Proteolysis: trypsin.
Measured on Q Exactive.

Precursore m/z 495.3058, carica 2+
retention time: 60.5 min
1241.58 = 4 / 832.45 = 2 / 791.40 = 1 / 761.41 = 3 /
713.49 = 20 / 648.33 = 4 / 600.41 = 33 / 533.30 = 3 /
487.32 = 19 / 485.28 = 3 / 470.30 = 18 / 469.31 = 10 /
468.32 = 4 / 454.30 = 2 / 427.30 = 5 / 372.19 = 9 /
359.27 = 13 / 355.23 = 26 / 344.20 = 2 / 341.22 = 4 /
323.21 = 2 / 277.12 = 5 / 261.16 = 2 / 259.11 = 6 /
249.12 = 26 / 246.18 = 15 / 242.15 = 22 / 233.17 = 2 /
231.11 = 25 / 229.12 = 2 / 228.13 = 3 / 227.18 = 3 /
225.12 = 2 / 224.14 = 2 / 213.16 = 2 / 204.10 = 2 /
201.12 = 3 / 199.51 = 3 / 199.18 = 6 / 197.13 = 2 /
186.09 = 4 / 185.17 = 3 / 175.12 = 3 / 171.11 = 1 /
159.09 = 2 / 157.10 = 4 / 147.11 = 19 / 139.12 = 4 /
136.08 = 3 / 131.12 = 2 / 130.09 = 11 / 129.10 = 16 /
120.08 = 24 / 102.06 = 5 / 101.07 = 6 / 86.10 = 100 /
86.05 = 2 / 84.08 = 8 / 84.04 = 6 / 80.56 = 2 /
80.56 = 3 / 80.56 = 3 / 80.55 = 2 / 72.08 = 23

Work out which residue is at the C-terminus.
Residue: lysine (K).

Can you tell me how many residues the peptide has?
8 residues long.

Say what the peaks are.
imm. L/I at 86.10 | y5 at 600.41 | a2 at 249.12 | internal LLQ at 355.23 | imm. F at 120.08 | imm. V at 72.08 | internal LQ at 242.15 | y6 at 713.49 | y1 at 147.11 | y4 at 487.32 | y4-NH3 at 470.30 | y1-H2O at 129.10 | y2 at 246.18 | y3 at 359.27 | y1-NH3 at 130.09 | y4-H2O at 469.31 | b3-H2O at 372.19 | imm. K-NH3 at 84.08 | internal LL-CO at 199.18 | imm. Q at 101.07 | imm. E-H2O at 84.04 | b2-H2O at 259.11 | a1 at 102.06 | b2 at 277.12 | internal LLQI at 468.32 | internal QIV at 341.22 | internal LL at 227.18 | b4-H2O at 485.28 | internal IV-CO at 185.17 | internal LQIV at 454.30 | internal IV at 213.16 | internal FL at 261.16 | internal FL-CO at 233.17

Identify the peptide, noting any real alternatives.
EFLLQIVK
Probability: 0.99

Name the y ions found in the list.
y1, y2, y3, y4, y5 and y6.